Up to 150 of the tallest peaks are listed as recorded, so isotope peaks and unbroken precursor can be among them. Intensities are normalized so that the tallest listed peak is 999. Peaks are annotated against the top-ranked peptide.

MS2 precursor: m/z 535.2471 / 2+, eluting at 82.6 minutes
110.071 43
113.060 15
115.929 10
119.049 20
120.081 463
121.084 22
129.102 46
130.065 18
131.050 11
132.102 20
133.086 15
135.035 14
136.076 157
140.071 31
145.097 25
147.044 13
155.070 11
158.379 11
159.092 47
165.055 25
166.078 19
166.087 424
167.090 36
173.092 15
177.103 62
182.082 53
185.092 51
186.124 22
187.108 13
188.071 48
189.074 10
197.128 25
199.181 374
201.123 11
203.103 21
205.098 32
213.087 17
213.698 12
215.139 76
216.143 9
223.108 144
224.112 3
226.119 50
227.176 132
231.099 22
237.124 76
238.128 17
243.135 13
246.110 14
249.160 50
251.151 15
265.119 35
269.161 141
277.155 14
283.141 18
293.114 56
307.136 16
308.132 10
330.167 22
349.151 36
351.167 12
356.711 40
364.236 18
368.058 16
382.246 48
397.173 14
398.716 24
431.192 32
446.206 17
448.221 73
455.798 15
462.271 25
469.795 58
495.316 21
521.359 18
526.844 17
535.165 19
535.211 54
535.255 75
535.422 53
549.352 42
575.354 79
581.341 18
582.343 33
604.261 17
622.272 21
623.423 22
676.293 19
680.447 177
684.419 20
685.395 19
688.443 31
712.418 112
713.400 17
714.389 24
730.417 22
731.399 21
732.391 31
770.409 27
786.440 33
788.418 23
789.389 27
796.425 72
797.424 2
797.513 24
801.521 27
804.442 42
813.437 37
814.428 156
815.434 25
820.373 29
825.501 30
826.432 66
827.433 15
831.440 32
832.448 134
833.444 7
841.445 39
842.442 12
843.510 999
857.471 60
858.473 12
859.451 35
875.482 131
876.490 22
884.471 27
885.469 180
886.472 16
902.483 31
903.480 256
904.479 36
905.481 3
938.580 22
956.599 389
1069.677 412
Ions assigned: y1 +F 166.087, y2 +G 223.108, y3 +Q 351.167, y4 +P 448.221, b2 +YE 293.114, b5 +SEL 622.272, y2-H2O 205.098, y4-NH3 431.192, b5-H2O 604.261, a2 265.119, imm(F) 120.081, imm(Y) 136.076, imm(F) M+1 121.084, y1 M+1 167.090, y2 M+1 224.112
Candidates, best first:
* YESELPQGF, probability 90%
Modified residues: none; Elemental formula: C49H68N10O17; Calculated monoisotopic mass: 1068.4764 Da; Precursor mass error: +3.0 ppm; Share of listed intensity explained: 19%; Source protein: C3a anaphylatoxin chemotactic receptor (C3AR1, Q16581); Location: 306-314; Taxon: Homo sapiens; Residues whose order the peaks leave open: Y1-E2, S3-L5
Likely interfering peptide: ILYGKIIHL (2+), giving y1 132.102, b2 227.176, y2 269.161, y3 382.246, b5 575.354, y5 623.423, y6 680.447, b6 688.443, b7 801.521, y7 843.510, b8 938.580, y8 956.599

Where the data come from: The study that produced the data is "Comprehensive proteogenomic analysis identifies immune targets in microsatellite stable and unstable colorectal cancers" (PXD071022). The material is from Homo sapiens. Conditions of this sample: material: primary tumor tissue (large intestine); clinical group: colorectal adenocarcinoma; extract: HLA class I peptides (W6/32 immunoprecipitation). The samples were not digested with a protease. The instrument used was Orbitrap Ascend.